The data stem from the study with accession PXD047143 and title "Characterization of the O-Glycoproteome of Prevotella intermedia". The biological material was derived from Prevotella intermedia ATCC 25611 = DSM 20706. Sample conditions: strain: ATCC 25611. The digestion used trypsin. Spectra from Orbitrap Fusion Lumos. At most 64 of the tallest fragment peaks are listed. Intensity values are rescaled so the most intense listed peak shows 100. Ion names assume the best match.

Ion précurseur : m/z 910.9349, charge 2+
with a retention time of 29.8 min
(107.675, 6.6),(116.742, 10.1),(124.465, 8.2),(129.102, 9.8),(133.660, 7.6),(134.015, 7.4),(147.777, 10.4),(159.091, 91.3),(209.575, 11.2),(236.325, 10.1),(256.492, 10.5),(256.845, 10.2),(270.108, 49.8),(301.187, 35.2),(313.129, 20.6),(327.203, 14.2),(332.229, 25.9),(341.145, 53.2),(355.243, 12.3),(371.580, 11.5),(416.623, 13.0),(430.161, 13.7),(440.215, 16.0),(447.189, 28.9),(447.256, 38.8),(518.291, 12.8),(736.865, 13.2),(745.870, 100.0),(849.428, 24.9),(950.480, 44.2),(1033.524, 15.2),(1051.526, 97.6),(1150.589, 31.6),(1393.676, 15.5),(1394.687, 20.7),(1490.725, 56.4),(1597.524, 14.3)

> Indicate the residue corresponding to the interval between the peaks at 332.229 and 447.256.
Gap of 115.027 observed, consistent with residue mass 115.027 for asparagine (N) with deamidation.

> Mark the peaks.
332.229	y3
447.256	y4
518.291	y5
849.428	y8
950.480	y9
1051.526	y10
1150.589	y11
1393.676	y14
1490.725	y15
745.870	y15^2
129.102	y1-H2O
1033.524	y10-H2O
736.865	y15-H2O^2
313.129	b3-H2O
270.108	internal PGD
341.145	internal PGDA
440.215	internal PGDAV
159.091	Imm-W
1394.687	y14 iso1

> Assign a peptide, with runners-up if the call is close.
- GSWPGDAVTTTETAN[Deamidated]GKK (confident, 98%)

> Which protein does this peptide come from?
Alpha-amylase (CTI18_04490, A0A2G8IAU7), residues 553 to 570; number of other genes with the same peptide: 10.

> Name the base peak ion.
It is y15^2 at m/z 745.870: the last 15 residues (PGDAVTTTETANGKK), charge 2+.